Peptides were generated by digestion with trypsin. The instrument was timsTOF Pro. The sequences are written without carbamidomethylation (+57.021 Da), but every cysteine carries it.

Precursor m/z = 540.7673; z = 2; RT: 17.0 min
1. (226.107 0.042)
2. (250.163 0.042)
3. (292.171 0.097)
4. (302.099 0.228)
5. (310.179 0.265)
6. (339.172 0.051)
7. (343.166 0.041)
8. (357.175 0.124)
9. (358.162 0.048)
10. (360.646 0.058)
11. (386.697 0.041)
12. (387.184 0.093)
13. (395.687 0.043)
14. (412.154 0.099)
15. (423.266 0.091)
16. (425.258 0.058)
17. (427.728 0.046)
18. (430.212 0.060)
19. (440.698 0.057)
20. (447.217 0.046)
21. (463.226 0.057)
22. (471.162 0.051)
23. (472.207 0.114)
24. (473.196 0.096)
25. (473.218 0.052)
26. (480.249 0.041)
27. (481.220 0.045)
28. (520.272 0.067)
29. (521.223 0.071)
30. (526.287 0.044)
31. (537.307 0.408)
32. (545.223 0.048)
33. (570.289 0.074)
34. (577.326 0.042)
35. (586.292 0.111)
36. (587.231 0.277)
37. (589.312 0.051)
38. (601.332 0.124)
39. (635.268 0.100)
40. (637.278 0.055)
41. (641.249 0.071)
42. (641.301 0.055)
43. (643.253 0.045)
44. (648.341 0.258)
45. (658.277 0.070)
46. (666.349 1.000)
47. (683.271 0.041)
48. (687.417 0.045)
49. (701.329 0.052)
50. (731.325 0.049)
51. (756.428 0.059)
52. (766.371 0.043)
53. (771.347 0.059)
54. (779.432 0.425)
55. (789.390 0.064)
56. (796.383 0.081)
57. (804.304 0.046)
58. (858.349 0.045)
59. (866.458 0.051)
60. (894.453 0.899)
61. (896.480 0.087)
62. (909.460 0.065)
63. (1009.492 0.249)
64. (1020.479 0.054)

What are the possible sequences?
ADDIENIYK (high, 99%)

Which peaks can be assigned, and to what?
302.099  b3
310.179  y2
358.162  DIE internal
423.266  y3
472.207  DIEN internal
520.272  y4-NH3
537.307  y4
641.249  b6-NH3
648.341  y5-H2O
658.277  b6
666.349  y5
771.347  b7
779.432  y6
894.453  y7
1009.492  y8